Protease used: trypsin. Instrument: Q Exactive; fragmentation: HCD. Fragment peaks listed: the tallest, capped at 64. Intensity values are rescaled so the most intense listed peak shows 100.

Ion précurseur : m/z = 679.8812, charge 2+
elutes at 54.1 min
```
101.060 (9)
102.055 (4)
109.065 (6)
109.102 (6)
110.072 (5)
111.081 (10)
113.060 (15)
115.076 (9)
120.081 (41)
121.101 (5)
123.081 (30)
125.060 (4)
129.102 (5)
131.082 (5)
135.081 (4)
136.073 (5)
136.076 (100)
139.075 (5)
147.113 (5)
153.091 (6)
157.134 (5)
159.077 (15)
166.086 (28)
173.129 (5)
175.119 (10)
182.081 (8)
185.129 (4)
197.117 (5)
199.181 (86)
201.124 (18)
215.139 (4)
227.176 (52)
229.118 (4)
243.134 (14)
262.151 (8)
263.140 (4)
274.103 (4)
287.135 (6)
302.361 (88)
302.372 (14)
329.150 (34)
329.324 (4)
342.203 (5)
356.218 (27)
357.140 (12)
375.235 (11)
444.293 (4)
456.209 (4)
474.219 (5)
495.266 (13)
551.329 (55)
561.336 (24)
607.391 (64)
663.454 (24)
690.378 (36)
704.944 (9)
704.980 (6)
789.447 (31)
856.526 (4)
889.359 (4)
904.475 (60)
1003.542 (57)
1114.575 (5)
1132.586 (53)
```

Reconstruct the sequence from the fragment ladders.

Precursor record: m/z 679.8812 | charge 2+ | neutral mass 1357.748 Da.

y ions read from the C-terminal end; the starting point is water plus a proton (19.018):
y1 175.119: +156.101 = R
y2 262.151: +87.032 = S
y3 375.235: +113.084 = L/I
y5 561.336: +186.101 = perhaps S + V (order unknown)
y6 690.378: +129.042 = E
y7 789.447: +99.069 = V
y8 904.475: +115.028 = D
y9 1003.542: +99.067 = V
y10 1132.586: +129.044 = E
Last y ion to MH+: 226.17 = a mass that would fit L/I + L/I

b series, read from the N-terminus, beginning at a proton (1.007):
b2 227.176: +226.169 = a mass that would fit L/I + L/I
b3 356.218: +129.042 = E

Putting the steps together: <226.169>EVDVE<186.101>LSR. This is not a full sequence. Each L may be isoleucine.

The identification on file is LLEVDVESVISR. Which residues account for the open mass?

The gap of 226.169 is LL, calculated 226.168.
The gap of 186.101 is SV, calculated 186.100.
Total: 1357.745 Da calculated, 1357.748 Da from the precursor.

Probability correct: 0.99
Fragment annotation: 175.119 [y1], 262.151 [y2], 375.235 [y3], 561.336 [y5], 690.378 [y6], 789.447 [y7], 904.475 [y8], 1003.542 [y9], 1132.586 [y10], 227.176 [b2], 356.218 [b3], 1114.575 [y10-18], 199.181 [a2], 342.203 [internal-LEV], 102.055 [immonium E]